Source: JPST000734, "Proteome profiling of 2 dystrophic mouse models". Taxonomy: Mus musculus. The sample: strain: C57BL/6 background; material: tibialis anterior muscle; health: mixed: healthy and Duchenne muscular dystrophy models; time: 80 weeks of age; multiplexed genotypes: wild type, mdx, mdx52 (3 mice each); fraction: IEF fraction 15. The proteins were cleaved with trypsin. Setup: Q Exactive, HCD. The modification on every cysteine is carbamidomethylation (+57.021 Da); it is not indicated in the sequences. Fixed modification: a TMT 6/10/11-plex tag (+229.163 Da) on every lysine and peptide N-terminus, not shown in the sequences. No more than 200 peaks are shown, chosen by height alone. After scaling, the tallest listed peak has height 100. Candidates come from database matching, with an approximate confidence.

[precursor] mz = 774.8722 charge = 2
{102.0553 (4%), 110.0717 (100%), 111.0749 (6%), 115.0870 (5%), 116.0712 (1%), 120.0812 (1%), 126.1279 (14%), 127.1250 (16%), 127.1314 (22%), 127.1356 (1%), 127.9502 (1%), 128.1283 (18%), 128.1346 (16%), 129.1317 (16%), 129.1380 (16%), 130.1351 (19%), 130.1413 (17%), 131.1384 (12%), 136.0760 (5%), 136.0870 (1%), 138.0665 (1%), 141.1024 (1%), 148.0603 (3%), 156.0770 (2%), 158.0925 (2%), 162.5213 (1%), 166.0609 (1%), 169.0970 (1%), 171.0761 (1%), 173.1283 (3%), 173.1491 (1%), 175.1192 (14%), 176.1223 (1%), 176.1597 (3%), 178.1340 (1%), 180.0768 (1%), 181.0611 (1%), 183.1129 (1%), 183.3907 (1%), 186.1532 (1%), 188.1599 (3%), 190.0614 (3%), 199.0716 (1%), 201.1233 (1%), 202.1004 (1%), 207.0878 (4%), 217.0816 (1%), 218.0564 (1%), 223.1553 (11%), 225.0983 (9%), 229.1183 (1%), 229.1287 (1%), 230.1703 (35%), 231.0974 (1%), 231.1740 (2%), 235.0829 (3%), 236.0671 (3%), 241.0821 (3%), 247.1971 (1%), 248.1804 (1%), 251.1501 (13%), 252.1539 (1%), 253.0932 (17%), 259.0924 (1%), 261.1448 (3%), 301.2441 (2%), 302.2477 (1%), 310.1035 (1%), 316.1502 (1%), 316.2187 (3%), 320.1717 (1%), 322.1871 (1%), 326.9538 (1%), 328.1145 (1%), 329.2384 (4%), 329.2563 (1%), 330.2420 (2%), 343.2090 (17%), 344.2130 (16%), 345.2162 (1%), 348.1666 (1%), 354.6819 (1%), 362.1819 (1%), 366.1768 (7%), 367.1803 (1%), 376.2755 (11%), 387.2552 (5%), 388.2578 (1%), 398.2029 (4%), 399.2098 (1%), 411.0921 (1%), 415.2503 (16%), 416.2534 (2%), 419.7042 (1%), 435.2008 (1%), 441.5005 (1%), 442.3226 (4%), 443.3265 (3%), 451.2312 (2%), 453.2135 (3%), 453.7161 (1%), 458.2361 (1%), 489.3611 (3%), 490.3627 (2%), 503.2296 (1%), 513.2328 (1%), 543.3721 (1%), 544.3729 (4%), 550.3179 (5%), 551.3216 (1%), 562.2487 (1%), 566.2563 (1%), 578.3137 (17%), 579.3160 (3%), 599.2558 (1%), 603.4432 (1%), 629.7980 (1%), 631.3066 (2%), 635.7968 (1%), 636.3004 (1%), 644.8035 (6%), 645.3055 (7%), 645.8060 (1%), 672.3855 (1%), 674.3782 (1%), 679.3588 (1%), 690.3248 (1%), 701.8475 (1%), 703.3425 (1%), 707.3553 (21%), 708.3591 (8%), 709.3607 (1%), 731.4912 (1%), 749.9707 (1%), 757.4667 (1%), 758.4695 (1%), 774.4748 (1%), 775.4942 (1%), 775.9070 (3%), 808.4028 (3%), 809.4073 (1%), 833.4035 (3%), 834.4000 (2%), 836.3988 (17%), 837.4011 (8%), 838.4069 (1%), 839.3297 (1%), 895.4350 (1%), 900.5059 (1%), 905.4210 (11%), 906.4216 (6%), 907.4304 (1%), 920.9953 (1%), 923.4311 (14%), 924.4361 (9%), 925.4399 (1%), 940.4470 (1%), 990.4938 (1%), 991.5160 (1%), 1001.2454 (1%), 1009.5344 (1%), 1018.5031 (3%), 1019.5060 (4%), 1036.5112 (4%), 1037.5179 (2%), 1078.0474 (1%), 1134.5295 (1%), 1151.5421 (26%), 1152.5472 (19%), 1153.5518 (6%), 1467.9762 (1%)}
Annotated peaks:
y1 148.0603
y2 261.1448
y3 398.2029
y4 513.2328
b2 415.2503
b3 578.3137
b4 707.3553
b5 836.3988
b6 923.4311
b7 1036.5112
b8 1151.5421
b9++ 644.8035
b4-NH3 690.3248
b6-H2O 905.4210
b7-H2O 1018.5031
b9-H2O++ 635.7968
a1 316.2187
a2 387.2552
a3 550.3179
a4 679.3588
a5 808.4028
a6 895.4350
SL-CO internal 173.1283
SL-H2O internal 183.1129
ES-H2O internal 199.0716
SL internal 201.1233
ES internal 217.0816
HL-CO internal 223.1553
DH-CO internal 225.0983
LD internal 229.1183
EE-CO internal 231.0974
EE-H2O internal 241.0821
HL internal 251.1501
DH internal 253.0932
EE internal 259.0924
SLD internal 316.1502
LDH internal 366.1768
E immonium 102.0553
H immonium 110.0717
Y immonium 136.0760
tag ion 230.1703
tag reporter 126.1279
tag reporter 127.1250
tag reporter 127.1314
tag reporter 127.1356
tag reporter 128.1283
tag reporter 128.1346
tag reporter 129.1317
tag reporter 129.1380
tag reporter 130.1351
tag reporter 130.1413
tag reporter 131.1384
H immonium isotope 111.0749
tag ion isotope 231.1740
HL internal isotope 252.1539
LDH internal isotope 367.1803
a2 isotope 388.2578
y3 isotope 399.2098
b2 isotope 416.2534
a3 isotope 551.3216
b3 isotope 579.3160
b9-H2O++ isotope 636.3004
b9++ isotope 645.3055
b9++ 2nd isotope 645.8060
b4 isotope 708.3591
b4 2nd isotope 709.3607
a5 isotope 809.4073
b5 isotope 837.4011
b5 2nd isotope 838.4069
b6-H2O isotope 906.4216
b6-H2O 2nd isotope 907.4304
b6 isotope 924.4361
b6 2nd isotope 925.4399
b7-H2O isotope 1019.5060
b7 isotope 1037.5179
b8 isotope 1152.5472
b8 2nd isotope 1153.5518
Proposed peptide: NAYEESLDHLE (prob. 0.99)
Elemental formula: C64[13C]4H102N15[15N]O25
Mass error: -0.5 ppm
Intensity explained: 77%
Measured neutral mass: 1547.730 Da
Specificity: one end was not made by the enzyme
Order taken from the database: N1-A2